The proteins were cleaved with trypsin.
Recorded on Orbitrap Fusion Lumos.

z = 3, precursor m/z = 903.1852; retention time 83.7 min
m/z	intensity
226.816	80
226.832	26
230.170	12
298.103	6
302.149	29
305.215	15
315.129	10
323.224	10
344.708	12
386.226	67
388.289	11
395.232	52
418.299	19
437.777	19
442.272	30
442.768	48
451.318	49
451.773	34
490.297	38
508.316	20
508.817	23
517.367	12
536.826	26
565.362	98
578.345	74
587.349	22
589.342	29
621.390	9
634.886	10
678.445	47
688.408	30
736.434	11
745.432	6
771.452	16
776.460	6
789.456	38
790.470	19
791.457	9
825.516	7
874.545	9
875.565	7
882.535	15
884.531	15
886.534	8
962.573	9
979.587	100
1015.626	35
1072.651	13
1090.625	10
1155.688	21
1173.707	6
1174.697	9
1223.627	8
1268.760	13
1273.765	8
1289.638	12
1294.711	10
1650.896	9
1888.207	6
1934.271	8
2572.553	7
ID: [+304.2071]-HFVTILGTIQGEQPGFINK[+304.2071]
Certainty: high, 99%
Alternatives: nothing close
Molecular formula: C113[13C]14H201N27[15N]4O33
Explained intensity: 75%
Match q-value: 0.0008
Annotation:
y(1)	451.318
y(2)	565.362
y(3)	678.445
y(4)	825.516
y(5)	882.535
y(6)	979.587
y(6)²⁺	490.297
b(1)	442.272
b(2)	589.342
b(3)	688.408
b(3)²⁺	344.708
b(4)	789.456
b(4)²⁺	395.232
b(5)²⁺	451.773
b(6)	1015.626
b(6)²⁺	508.316
b(7)	1072.651
b(7)²⁺	536.826
b(8)²⁺	587.349
b(11)²⁺	736.434
y(7)-NH3	1090.625
b(4)-H2O	771.452
b(4)-H2O²⁺	386.226
b(5)-H2O	884.531
b(5)-H2O²⁺	442.768
b(8)-H2O	1155.688
b(8)-H2O²⁺	578.345
b(9)-H2O	1268.760
b(9)-H2O²⁺	634.886
internal PGF	302.149
internal QGE	315.129
intact tag	305.215
b(6)²⁺+i	508.817